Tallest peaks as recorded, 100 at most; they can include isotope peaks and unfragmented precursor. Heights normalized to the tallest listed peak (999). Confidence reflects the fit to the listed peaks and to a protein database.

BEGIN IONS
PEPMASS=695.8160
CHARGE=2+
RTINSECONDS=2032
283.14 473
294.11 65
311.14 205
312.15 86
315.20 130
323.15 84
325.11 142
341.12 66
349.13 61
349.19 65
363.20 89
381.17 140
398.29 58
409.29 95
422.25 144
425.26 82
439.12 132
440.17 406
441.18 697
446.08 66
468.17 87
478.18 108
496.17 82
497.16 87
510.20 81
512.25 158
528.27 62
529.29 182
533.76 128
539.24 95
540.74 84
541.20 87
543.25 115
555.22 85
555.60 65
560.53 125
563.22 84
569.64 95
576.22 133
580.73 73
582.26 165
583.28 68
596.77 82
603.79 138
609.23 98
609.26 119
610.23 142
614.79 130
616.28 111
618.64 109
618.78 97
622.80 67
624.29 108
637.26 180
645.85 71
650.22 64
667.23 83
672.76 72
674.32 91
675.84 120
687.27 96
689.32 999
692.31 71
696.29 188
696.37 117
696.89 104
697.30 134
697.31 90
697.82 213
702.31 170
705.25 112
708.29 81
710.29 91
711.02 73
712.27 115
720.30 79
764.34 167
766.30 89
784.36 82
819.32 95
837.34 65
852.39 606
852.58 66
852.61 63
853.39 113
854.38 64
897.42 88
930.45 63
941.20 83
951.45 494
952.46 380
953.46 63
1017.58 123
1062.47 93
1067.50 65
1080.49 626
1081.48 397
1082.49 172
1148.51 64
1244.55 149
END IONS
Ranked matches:
  FYEVYC(cam)DVAPK	secure
Mods: carbamidomethylation on C6
Elemental formula: C65H91N13O19S
Calculated monoisotopic mass: 1389.6275 Da
Share of listed intensity explained: 37%
Cleavages seen: 7 of 10
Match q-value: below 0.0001
Measured neutral mass: 1389.617 Da
Order not fixed by the main ion series: F1-Y2, D7-V8, A9-P10
Annotated peaks:
a2: 283.14
b2: 311.14
y3: 315.20
b3: 440.17
y5: 529.29
b4: 539.24
y9++: 540.74
y6: 689.32
b5: 702.31
y7: 852.39
y7 iso1: 853.39
y8: 951.45
y8 iso1: 952.46
y8 iso2: 953.46
y9-H2O: 1062.47
y9: 1080.49
b10: 1244.55

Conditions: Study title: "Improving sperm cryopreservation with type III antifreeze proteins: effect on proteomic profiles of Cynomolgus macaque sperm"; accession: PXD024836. The proteins had been digested by trypsin. Instrument | timsTOF Pro.